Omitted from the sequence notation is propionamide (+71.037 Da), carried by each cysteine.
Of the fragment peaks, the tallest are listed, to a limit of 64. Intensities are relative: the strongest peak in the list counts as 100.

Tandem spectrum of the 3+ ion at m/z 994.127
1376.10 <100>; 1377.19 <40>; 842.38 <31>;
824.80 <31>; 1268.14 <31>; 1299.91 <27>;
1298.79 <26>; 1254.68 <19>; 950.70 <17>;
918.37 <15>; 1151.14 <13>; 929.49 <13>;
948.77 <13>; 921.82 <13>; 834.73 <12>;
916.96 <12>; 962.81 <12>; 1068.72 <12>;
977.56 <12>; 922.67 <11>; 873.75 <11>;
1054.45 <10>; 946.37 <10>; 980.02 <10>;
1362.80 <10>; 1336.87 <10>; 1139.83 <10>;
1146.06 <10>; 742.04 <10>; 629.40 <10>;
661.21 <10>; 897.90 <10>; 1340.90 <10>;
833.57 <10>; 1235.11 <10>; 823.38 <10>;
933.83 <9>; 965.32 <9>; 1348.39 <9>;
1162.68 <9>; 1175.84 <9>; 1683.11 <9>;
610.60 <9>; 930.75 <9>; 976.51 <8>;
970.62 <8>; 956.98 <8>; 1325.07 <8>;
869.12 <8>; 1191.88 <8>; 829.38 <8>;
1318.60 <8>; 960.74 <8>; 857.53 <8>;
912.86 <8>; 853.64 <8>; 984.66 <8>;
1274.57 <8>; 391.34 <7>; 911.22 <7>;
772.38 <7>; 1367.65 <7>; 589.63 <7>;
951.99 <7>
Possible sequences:
#1 TDPSLDLHSLSSAETQPAQEELREDPD	less likely, 25%
Annotated peaks: y11 1298.79; y22+++ 823.38; y26+++ 960.74; b6 629.40; b16++ 842.38; b20++ 1054.45; b22++ +EL 1175.84; b24++ +RE 1318.60; b25++ +D 1376.10; b18-H2O++ 916.96

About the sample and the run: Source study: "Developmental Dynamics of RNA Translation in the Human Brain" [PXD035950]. The specimen is from Homo sapiens. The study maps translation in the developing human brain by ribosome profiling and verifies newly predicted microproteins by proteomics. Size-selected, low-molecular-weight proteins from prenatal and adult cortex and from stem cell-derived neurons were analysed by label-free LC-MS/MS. Recorded for this sample: material: neurons. The digest was prepared with trypsin. Instrument: LTQ Orbitrap Velos (fragmentation by CID). Fragment m/z values are accurate only to about 0.5.